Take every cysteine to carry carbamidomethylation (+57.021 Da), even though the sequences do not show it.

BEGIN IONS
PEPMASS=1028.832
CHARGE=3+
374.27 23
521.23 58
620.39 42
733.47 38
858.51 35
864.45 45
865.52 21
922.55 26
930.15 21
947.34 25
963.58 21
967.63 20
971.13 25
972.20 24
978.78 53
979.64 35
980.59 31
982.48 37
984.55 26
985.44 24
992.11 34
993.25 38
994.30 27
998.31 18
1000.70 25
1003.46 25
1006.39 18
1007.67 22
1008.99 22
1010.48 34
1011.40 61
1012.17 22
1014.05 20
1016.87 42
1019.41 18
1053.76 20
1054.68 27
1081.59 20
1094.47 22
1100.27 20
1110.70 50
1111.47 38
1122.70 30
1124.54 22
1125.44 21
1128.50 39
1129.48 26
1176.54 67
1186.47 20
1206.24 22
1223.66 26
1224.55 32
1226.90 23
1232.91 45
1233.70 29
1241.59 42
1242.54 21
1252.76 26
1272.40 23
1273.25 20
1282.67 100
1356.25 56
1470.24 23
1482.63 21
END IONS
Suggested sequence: FYDTDQDGWIQIGYEQ(deam)FLMLVFNLK
Estimated confidence: weak, 60%
Runners-up: FYDTDQDGWIQ(deam)IGYEQFLMLVFNLK - very weak, 10%; other - very weak, 30%
Same sequence; the site is what is uncertain.
Fragment annotation (best match):
- y3, 374.27
- y4, 521.23
- y5, 620.39
- y6, 733.47
- y7, 864.45
- y9, 1124.54
- y14^2, 858.51
- y15^2, 922.55
- b9, 1128.50
- b10, 1241.59
- b12, 1482.63
- b17^2, 1054.68
- b19^2, 1176.54
- b20^2, 1232.91
- b21^2, 1282.67
- b22^2, 1356.25
- y7+i, 865.52
- b9+i, 1129.48
- b10+i, 1242.54

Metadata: The sample was prepared from Magallana gigas. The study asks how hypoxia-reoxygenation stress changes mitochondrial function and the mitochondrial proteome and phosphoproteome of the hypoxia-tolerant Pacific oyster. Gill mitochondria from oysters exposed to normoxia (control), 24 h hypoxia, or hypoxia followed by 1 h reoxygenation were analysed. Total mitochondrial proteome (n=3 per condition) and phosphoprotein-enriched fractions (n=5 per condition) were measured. Recorded for this sample: material: gill mitochondria; extract: phosphoprotein-enriched mitochondrial proteins. enzyme=trypsin. Fragment masses are of low resolution, good to about 0.5 m/z.